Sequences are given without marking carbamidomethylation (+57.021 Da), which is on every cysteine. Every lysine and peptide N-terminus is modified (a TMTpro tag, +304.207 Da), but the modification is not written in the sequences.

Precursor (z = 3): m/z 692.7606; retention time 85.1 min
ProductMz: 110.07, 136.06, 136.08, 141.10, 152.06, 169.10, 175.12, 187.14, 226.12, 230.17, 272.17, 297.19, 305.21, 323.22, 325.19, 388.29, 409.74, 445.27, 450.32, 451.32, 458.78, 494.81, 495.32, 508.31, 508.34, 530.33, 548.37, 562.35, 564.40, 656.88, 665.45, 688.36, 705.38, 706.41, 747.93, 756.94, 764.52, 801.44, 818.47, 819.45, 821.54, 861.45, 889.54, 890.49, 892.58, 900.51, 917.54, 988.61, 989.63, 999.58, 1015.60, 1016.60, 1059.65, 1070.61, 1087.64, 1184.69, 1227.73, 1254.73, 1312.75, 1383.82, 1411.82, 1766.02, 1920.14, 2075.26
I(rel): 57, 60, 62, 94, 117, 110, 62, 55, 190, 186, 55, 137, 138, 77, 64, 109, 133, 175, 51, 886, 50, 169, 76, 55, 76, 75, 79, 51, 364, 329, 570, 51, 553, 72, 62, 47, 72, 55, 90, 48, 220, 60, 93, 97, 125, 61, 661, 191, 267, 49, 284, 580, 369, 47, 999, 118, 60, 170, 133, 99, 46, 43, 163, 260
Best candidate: REDLVVAPAGVTLK (99%)
Mass error: +0.0 ppm; Intensity explained: 73%; Backbone bonds with an ion: 11 of 13; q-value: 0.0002; Organism: Mus musculus; Measured neutral mass: 2075.260 Da; Stretches of unproven order: R1-D3
Peak assignments: b7 = 1087.64, y1 = 451.32, b5 = 917.54, b6 = 1016.60, y3 = 665.45, b3 = 705.38, a7 = 1059.65, y2 = 564.40, b10^2 = 656.88, y7 = 989.63, y5 = 821.54, a6 = 988.61, internal PAG = 226.12, tag ion = 305.21, b10 = 1312.75, b4^2 = 409.74, y6 = 892.58, b8 = 1184.69, internal AP = 169.10, a11 = 1383.82, internal AP-CO = 141.10, a5 = 889.54, b4 = 818.47, y7^2 = 495.32, b11^2 = 706.41, y4 = 764.52, internal PAGV = 325.19, b12-H2O^2 = 747.93, b5-NH3 = 900.51, b4-NH3 = 801.44, b3-NH3 = 688.36, b6-NH3 = 999.58, b12^2 = 756.94, b7-NH3 = 1070.61, b11 = 1411.82

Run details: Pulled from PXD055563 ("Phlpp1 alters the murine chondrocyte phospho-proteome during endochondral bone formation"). The sample is from Mus musculus. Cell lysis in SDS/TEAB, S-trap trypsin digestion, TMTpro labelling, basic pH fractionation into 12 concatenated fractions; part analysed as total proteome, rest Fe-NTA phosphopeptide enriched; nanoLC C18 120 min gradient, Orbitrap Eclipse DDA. Proteins were proteolysed with trypsin.